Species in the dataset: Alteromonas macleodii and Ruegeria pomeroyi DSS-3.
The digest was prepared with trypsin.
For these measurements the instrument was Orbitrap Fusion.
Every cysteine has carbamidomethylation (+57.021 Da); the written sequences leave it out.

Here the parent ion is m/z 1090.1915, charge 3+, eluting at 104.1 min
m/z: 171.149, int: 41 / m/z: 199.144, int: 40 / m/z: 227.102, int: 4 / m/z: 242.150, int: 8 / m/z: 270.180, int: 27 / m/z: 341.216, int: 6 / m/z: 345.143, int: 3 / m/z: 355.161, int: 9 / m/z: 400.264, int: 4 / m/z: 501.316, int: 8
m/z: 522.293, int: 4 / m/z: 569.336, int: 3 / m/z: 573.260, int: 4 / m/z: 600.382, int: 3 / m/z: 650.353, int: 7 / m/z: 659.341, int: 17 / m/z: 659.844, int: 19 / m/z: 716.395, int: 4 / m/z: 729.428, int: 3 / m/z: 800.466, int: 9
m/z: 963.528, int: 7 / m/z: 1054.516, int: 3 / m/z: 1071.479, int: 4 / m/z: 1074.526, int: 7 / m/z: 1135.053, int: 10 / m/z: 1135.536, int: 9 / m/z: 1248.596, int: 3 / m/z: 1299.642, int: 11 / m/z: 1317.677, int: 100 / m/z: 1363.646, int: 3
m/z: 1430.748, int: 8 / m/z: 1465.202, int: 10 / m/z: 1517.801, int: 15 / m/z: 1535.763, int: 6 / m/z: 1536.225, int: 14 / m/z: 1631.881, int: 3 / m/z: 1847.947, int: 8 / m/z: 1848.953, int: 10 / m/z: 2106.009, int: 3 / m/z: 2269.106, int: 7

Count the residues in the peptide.
Number of residues: 29.

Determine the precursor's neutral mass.
M = (m/z − 1.00728) × 3 = 3267.553 Da.

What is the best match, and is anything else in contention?
VVAASDETNIYEEGCLSIPEQYAEVTRPK, confident

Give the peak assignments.
a2: 171.149
b2: 199.144
internal PE: 227.102
internal VAA: 242.150
b3: 270.180
b4: 341.216
internal PEQ: 355.161
y3: 400.264
y4: 501.316
y5: 600.382
y11²⁺: 659.341
y11²⁺ iso1: 659.844
y6: 729.428
y7: 800.466
y8: 963.528
y19²⁺: 1135.053
y21²⁺: 1248.596
y11: 1317.677
y23²⁺: 1363.646
y12: 1430.748
y13: 1517.801
y16: 1847.947
y16 iso1: 1848.953
y18: 2106.009
y19: 2269.106

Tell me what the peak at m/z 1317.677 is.
Peak at m/z 1317.677, assigned y11: the last 11 residues (PEQYAEVTRPK), charge 1+.

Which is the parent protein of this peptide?
Peptide deformylase (def-3, Q5LNI5, Ruegeria pomeroyi), residues 80 to 108.

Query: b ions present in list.
b2, b3 and b4.